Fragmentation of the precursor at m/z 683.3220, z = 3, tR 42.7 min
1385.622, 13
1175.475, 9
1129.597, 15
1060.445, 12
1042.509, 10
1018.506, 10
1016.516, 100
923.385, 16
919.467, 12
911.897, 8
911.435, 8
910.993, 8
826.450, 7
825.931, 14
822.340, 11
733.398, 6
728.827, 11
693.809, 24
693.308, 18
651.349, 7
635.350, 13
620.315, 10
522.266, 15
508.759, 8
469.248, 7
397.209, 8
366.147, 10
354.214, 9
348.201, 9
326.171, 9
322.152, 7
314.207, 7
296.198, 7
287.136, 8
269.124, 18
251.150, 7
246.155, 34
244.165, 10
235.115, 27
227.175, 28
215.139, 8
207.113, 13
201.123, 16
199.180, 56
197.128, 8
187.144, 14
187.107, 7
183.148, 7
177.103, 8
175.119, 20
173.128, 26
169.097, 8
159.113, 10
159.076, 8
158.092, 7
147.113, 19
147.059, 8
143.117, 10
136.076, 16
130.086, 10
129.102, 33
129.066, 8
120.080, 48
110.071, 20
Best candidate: LLSFMAPIDHTTMNDDAR
How sure: 99%
Alternative assignments: none
Mods: none
Precursor mass error: -3.0 ppm
Backbone bonds with an ion: 10 of 17
From protein: Protein AATF (AATF, Q9NY61)
Species: Homo sapiens
Order taken from the database: F4-M5, P7-I8, T12-D16
Fragment matches: {"immonium H": 110.071, "immonium F": 120.080, "y1-NH3": 158.092, "y1": 175.119, "a2": 199.180, "b2": 227.175, "y2": 246.155, "b3-H2O": 296.198, "b3": 314.207, "internal PID": 326.171, "internal SFM": 366.147, "internal APID": 397.209, "y12(2+)": 693.308, "y12(2+) M+1": 693.809, "y13(2+)": 728.827, "y7": 822.340, "y8": 923.385, "y9": 1060.445, "y10": 1175.475}

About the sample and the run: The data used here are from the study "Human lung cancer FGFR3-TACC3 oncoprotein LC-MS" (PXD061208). Sampled organism(s): Homo sapiens. Sample details: strain: A549; material: cell lysate immunoprecipitate; genotype: FGFR3 overexpression; extract: anti-FLAG immunoprecipitation. Protein cleavage by trypsin. The instrument was Orbitrap Exploris 480, and the fragmentation method was HCD.